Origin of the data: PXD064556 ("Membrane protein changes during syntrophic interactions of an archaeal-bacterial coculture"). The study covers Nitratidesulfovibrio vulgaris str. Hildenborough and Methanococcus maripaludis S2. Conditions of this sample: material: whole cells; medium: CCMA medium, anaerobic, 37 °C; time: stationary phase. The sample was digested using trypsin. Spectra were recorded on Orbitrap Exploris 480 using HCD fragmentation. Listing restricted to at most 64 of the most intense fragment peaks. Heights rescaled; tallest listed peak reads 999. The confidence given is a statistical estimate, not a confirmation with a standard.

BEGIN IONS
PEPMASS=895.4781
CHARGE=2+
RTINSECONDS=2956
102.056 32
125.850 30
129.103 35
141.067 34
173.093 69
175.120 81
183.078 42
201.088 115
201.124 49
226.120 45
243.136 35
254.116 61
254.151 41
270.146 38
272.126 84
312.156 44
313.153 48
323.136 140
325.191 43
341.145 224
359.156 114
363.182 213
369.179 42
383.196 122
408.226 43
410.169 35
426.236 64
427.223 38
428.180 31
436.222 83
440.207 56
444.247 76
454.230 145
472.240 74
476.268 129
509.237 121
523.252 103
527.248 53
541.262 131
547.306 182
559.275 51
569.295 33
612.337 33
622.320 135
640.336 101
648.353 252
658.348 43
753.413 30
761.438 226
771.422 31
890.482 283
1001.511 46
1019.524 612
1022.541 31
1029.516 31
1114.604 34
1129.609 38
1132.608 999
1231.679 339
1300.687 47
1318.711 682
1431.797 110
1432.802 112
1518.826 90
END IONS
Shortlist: {"EAASLSVIEELTALGMR": "near certain"}
Calculated monoisotopic mass: 1788.9292 Da | Precursor error: +7.0 ppm | Matched intensity: 79% | Cleavages seen: 14 of 16 | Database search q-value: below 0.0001 | From protein: UDP-glucose 6-dehydrogenase (ugd, Q72AT3) | Protein's organism: Nitratidesulfovibrio vulgaris | Observed mass: 1788.942 Da | Residues the ladder does not order: E1-A2, G15-M16
Fragment ions: 102.056 a1; 173.093 a2; 175.120 y1; 183.078 b2-H2O; 201.088 b2; 201.124 internal SL; 243.136 internal IE; 254.116 b3-H2O; 272.126 b3; 341.145 b4-H2O; 359.156 b4; 363.182 y3; 444.247 a5; 454.230 b5-H2O; 472.240 b5; 476.268 y4; 541.262 b6-H2O; 547.306 y5; 559.275 b6; 640.336 b7-H2O; 648.353 y6; 658.348 b7; 753.413 b8-H2O; 761.438 y7; 771.422 b8; 890.482 y8; 1001.511 y9-H2O; 1019.524 y9; 1029.516 b10; 1114.604 y10-H2O; 1132.608 y10; 1231.679 y11; 1318.711 y12; 1431.797 y13; 1432.802 y13 isotope; 1518.826 y14